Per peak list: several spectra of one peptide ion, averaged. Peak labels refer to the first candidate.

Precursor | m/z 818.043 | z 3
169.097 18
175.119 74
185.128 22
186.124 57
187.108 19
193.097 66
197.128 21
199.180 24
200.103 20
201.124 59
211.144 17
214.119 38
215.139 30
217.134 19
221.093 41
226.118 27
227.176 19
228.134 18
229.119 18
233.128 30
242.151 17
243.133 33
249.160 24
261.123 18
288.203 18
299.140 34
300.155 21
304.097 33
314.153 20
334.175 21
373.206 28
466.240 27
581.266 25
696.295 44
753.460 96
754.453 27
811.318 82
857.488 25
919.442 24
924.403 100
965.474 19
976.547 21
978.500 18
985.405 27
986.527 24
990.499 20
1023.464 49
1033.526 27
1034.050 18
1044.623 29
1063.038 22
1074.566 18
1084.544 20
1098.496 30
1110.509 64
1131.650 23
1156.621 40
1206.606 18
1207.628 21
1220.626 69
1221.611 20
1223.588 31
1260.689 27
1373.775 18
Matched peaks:
175.119: y1
466.240: y3
581.266: y4
696.295: y5
811.318: y6
924.403: y7
1023.464: y8
1110.509: y9
1223.588: y10
985.405: b8
1098.496: b9
299.140: a2
Top hit: YYQADAC(cam)LLMLSVLDDDQYR, very strong
Theoretical neutral mass: 2451.1086 Da
Explained intensity: 29%
Bond coverage: 11 of 19
Protein: Tryptophan biosynthesis protein TrpCF (trpC, P00909)
Protein positions: 129-148
Species: Escherichia coli
Residues whose order the peaks leave open: Y1-L8, Q18-Y19

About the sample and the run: Sample organism: Escherichia coli. Precursors were fragmented using HCD.